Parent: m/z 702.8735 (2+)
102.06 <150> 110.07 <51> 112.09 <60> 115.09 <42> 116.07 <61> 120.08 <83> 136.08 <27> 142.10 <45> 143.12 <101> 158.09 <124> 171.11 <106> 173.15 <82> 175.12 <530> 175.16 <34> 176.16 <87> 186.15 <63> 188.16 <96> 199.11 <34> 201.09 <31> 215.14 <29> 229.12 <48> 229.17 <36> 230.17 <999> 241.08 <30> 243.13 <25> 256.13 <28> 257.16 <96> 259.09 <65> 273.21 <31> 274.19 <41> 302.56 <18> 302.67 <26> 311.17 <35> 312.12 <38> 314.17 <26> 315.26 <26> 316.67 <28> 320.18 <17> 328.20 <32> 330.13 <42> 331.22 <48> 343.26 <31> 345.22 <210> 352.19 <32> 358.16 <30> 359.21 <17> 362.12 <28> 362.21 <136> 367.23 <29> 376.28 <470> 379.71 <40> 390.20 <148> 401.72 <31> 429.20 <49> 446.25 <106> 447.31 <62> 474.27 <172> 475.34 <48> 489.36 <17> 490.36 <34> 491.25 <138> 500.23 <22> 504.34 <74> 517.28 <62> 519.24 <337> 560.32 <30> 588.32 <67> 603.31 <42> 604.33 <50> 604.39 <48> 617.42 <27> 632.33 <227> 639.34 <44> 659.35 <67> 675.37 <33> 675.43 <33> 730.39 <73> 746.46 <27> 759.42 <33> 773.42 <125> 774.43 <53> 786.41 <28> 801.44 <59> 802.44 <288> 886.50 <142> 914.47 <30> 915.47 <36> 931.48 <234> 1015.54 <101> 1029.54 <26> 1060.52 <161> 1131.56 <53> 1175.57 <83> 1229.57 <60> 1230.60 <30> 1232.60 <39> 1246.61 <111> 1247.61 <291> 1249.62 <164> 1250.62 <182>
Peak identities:
ion	m/z
y1	175.12
y2	274.19
y3	345.22
y4	474.27
y5	603.31
y7	773.42
y8	886.50
y9	1015.54
b1	390.20
b2	519.24
b3	632.33
b5	802.44
b6	931.48
b7	1060.52
b8	1131.56
y1-NH3	158.09
y2-NH3	257.16
y3-NH3	328.20
a1	362.21
a2	491.25
a3	604.33
internal-EEA-H2O	312.12
internal-EIA	314.17
internal-EEA	330.13
internal-VEE	358.16
internal-AVEE	429.20
immonium E	102.06
immonium R-NH3	112.09
whole tag	230.17
Top hit: (+229.16)-C(+57.02)EIAVEEAVR, very high
Chemical formula: C56[13C]4H102N15[15N]O20S
Theoretical neutral mass: 1403.7282 Da
Precursor error: +3.1 ppm
Bond coverage: 8 of 9
Neutral mass: 1403.732 Da
Cleavage: one end was not made by the enzyme
Order taken from the database: A4-V5

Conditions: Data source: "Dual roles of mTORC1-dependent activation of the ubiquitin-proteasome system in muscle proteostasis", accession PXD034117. Material from Mus musculus was analysed. Conditions of this sample: material: skeletal muscle. Proteolysis: trypsin. Mass spectrometer: Q Exactive HF.